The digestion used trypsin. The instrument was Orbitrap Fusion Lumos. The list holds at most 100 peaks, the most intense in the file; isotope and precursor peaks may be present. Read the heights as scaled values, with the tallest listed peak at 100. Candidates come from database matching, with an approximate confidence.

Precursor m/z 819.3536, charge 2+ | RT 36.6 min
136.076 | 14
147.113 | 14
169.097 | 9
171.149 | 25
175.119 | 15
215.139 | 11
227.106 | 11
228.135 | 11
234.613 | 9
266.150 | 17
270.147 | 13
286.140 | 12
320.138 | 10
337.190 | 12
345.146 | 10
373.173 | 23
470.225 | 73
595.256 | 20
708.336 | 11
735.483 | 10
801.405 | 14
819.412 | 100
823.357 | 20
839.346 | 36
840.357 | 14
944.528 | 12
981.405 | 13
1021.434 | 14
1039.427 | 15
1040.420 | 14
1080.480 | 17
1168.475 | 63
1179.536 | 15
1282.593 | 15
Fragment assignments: 373.173 is y4 | 470.225 is y5 | 595.256 is b5 | 708.336 is b6 | 823.357 is b7 | 1039.427 is b9 | 1168.475 is b10 | 1021.434 is b9-H2O | 169.097 is int. PA | 228.135 is int. VQ | 266.150 is int. PPA | 337.190 is int. PPAA
Peptide candidates:
#1 DVQDHLDSEEPPAAD (0.90)
Modifications: none
Molecular formula: C67H100N18O30
Theoretical neutral mass: 1636.6853 Da
Share of listed intensity explained: 41%
Backbone bonds with an ion: 6 of 14
Observed mass: 1636.693 Da